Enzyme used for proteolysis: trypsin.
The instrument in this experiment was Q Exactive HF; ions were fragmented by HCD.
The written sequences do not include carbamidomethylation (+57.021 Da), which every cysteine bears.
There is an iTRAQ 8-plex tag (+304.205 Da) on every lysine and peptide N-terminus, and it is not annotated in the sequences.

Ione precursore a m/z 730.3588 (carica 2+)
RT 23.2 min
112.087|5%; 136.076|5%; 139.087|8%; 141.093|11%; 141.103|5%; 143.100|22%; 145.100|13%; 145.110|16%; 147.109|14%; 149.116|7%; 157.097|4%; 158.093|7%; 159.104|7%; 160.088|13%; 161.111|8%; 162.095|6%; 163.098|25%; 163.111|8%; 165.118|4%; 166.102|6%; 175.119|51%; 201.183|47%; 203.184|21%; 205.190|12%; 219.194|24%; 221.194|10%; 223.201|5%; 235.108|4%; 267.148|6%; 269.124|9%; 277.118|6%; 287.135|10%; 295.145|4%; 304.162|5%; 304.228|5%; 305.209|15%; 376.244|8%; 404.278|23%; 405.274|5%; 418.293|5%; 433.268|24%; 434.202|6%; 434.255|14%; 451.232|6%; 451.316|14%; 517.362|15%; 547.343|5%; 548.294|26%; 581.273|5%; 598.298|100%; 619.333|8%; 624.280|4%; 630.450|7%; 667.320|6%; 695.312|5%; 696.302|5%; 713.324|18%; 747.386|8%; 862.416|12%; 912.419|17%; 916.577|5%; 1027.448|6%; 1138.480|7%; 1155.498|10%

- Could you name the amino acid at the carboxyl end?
  Arginine, R.

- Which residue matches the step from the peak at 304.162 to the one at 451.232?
  A difference of 147.070 is observed; it matches phenylalanine (F), residue mass 147.068.

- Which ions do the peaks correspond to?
  y1 at 175.119, y2 at 304.162, y3 at 451.232, y4 at 598.298, y5 at 713.324, y7 at 912.419, y8 at 1027.448, b1 at 433.268, b2 at 548.294, b3 at 619.333, b4 at 747.386, b5 at 862.416, y1-NH3 at 158.093, y2-NH3 at 287.135, y3-NH3 at 434.202, y4-NH3 at 581.273, y5-H2O at 695.312, y5-NH3 at 696.302, a1 at 405.274, int(FF-CO) at 267.148, int(FE) at 277.118, int(FF) at 295.145, imm R-NH3 at 112.087

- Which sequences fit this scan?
  QDAQN(deam)FFER [99%]

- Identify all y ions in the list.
  y1, y2, y3, y4, y5, y7 and y8.

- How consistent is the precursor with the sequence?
  The error is -1.1 ppm, given a calculated m/z of 730.3596.